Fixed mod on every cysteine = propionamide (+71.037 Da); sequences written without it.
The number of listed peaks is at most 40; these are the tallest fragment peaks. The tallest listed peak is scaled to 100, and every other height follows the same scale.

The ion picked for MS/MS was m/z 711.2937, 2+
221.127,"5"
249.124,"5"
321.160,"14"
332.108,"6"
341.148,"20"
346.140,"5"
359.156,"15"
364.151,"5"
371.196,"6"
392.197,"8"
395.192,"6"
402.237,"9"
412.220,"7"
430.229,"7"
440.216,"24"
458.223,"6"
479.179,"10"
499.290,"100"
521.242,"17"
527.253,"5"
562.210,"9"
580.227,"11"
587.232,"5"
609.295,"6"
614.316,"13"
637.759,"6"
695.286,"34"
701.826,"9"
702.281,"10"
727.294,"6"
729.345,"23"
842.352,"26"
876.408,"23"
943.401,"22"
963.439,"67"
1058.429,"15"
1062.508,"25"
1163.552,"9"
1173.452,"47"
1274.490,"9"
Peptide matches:
  FTDDTFCEACK (very high, 99%)
PTMs: only the fixed ones
Monoisotopic mass: 1420.5639 Da
Precursor mass error: +6.3 ppm
Share of listed intensity explained: 42%
Cleavages seen: 9 of 10
Protein: Ras-related protein Rab-12 (RAB12, Q6IQ22)
Observed mass: 1420.573 Da
Labelled peaks: 221.127 a2, 249.124 b2, 321.160 y2, 332.108 TDD internal, 346.140 b3-H2O, 364.151 b3, 392.197 y3, 479.179 b4, 521.242 y4, 562.210 b5-H2O, 580.227 b5, 587.232 y9++, 637.759 y10++, 695.286 y5, 702.281 parent-H2O++, 727.294 b6, 842.352 y6, 943.401 y7, 1058.429 y8, 1173.452 y9, 1274.490 y10
Likely co-fragmented peptide: GEATVSFDDPPSAK, charge 2, m/z 710.84; its peaks: 359.156 b4, 402.237 y4, 458.223 b5, 499.290 y5, 614.316 y6, 729.345 y7, 876.408 y8, 963.439 y9, 1062.508 y10, 1163.552 y11

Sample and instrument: The sample material stems from Homo sapiens. Recorded for this sample: material: cerebral cortex; clinical group: chronic traumatic encephalopathy; extract: sarkosyl-insoluble fraction. The peptides come from proteins digested with trypsin. These spectra were measured on timsTOF Pro.